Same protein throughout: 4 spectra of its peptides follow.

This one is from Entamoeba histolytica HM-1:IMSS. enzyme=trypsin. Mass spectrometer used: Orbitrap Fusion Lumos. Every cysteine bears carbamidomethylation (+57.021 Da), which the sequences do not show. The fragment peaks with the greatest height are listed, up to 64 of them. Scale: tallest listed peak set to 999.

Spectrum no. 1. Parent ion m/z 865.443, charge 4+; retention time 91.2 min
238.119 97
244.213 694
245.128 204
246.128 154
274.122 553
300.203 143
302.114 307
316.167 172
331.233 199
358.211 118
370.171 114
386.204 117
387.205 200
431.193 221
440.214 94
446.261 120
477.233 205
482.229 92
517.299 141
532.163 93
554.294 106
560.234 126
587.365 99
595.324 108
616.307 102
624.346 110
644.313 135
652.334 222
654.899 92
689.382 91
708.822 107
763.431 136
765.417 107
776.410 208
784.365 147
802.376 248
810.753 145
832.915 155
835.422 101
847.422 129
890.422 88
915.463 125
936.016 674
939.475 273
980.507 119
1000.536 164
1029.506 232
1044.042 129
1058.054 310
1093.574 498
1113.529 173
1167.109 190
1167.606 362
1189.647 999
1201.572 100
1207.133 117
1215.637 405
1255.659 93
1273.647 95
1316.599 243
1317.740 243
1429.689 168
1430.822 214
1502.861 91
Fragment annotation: 245.13 int. PF; 246.13 a2; 274.12 b2; 316.17 int. PFA; 331.23 y3; 370.17 int. PSAN; 386.20 int. TGLN; 387.21 b3; 431.19 int. PFAD; 446.26 y4; 477.23 int. ITDF; 517.30 y5; 554.29 int. PSANAL; 560.23 int. PFADE; 595.32 y11²⁺; 624.35 y18³⁺; 644.31 b6; 763.43 y7; 784.37 b8-H2O; 802.38 b8; 810.75 y23³⁺; 915.46 b9; 936.02 y18²⁺; 1000.54 y19²⁺; 1029.51 b10; 1058.05 y20²⁺; 1093.57 y21²⁺; 1167.11 y22²⁺; 1167.61 y22²⁺ isotope; 1189.65 y11; 1207.13 y23-NH3²⁺; 1215.64 y23²⁺; 1317.74 y12; 1430.82 y13
Ranked matches:
  ICLAGETGLNPFADEPSANALKPITDFVADLAK, probability 99%

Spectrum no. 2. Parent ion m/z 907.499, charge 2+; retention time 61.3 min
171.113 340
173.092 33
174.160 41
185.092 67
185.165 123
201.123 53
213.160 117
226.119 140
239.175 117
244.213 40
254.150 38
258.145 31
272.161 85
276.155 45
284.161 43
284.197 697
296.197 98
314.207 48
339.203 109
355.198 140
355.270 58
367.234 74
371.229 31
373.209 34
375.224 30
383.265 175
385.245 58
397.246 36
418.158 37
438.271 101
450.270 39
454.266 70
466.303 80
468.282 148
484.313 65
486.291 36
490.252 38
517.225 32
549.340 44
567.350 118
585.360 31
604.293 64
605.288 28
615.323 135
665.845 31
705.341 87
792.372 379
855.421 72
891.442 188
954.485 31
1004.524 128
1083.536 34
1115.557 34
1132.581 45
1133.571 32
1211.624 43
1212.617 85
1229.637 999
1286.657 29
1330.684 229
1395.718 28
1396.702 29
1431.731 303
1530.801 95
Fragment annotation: 171.11 b2; 185.17 int. VI-CO; 201.12 int. VT; 213.16 int. VI; 226.12 int. PQ; 258.15 y2-H2O; 276.16 y2; 284.20 b3; 296.20 int. IVT-H2O; 314.21 int. IVT; 339.20 int. PQL; 355.27 a4; 375.22 y3; 383.27 b4; 418.16 int. STND; 438.27 int. PQLV; 466.30 b5-H2O; 484.31 b5; 490.25 y4; 567.35 b6-H2O; 585.36 b6; 604.29 y5; 615.32 y11²⁺; 665.85 y12²⁺; 705.34 y6; 792.37 y7; 891.44 y8; 1004.52 y9; 1115.56 y10-NH3; 1132.58 y10; 1211.62 y11-H2O; 1212.62 y11-NH3; 1229.64 y11; 1330.68 y12; 1431.73 y13; 1530.80 y14
Ranked matches:
  AVIVTTPQLVSTNDVEK, probability 99%

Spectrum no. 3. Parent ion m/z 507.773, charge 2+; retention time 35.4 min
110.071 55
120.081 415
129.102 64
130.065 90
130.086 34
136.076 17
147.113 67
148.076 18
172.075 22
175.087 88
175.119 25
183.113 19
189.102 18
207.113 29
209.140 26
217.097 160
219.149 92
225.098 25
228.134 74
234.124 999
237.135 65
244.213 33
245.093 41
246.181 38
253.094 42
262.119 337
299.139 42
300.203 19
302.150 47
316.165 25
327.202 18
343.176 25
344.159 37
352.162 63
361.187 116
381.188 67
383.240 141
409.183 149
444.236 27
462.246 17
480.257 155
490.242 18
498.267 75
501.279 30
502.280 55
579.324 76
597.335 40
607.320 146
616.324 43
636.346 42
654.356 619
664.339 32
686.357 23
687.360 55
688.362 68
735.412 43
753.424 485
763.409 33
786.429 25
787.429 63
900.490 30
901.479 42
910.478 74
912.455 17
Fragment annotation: 110.07 immonium H; 120.08 immonium F; 129.10 y1-H2O; 130.09 y1-NH3; 147.11 y1; 209.14 int. HV-CO; 225.10 int. DH-CO; 234.12 a2; 237.14 int. HV; 245.09 b2-NH3; 246.18 y2; 253.09 int. DH; 262.12 b2; 343.18 b3-H2O; 344.16 b3-NH3; 352.16 int. VDH; 361.19 b3; 383.24 y3; 409.18 int. GVDH; 480.26 y4-H2O; 498.27 y4; 579.32 y5-H2O; 597.34 y5; 636.35 y6-H2O; 654.36 y6; 735.41 y7-H2O; 753.42 y7; 900.49 y8
Ranked matches:
  NFVGVDHVK, probability 99%

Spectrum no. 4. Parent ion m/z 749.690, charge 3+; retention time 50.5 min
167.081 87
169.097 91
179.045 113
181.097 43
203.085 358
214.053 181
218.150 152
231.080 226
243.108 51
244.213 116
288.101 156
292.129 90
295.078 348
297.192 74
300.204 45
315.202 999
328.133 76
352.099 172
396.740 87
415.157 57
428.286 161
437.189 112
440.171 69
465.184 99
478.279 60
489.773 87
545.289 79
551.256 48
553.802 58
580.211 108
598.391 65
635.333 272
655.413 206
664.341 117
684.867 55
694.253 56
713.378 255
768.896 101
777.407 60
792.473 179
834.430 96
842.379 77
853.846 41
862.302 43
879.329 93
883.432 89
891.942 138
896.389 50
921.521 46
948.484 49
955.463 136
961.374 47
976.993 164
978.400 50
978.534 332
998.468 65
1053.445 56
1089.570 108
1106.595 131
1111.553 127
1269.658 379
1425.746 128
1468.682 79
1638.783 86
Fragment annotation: 169.10 int. PA; 218.15 y2; 231.08 b2-CH4SO; 243.11 int. NQ; 288.10 b3-CH4SO; 292.13 int. YQ; 295.08 b2; 297.19 y3-H2O; 315.20 y3; 352.10 b3; 396.74 y8²⁺; 415.16 int. DNQG; 428.29 y4; 437.19 a4; 465.18 b4; 489.77 y10²⁺; 545.29 y11-NH3²⁺; 553.80 y11²⁺; 580.21 b5; 598.39 y6; 635.33 y12²⁺; 655.41 y7; 684.87 y13²⁺; 694.25 b6; 713.38 y14²⁺; 768.90 y15-NH3²⁺; 777.41 y15²⁺; 792.47 y8; 834.43 y16²⁺; 853.85 b16²⁺; 862.30 b8-NH3; 879.33 b8; 883.43 y17-NH3²⁺; 891.94 y17²⁺; 921.52 y9; 948.48 y18²⁺; 961.37 b9-NH3; 976.99 y19²⁺; 978.40 b9; 978.53 y10; 1089.57 y11-NH3; 1106.60 y11; 1269.66 y12; 1425.75 y14
Ranked matches:
  M(+15.99)M(+15.99)GLDNQGVYQGEHGGILPAK, probability 99%

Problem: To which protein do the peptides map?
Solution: Nucleotide binding protein 2, putative (EHI_000610, C4LZB2).

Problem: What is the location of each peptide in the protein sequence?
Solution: NFVGVDHVK (9-17), MMGLDNQGVYQGEHGGILPAK (64-84), AVIVTTPQLVSTNDVEK (162-178), ICLAGETGLNPFADEPSANALKPITDFVADLAK (238-270).

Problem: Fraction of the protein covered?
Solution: They cover 80 of 273 residues (29%).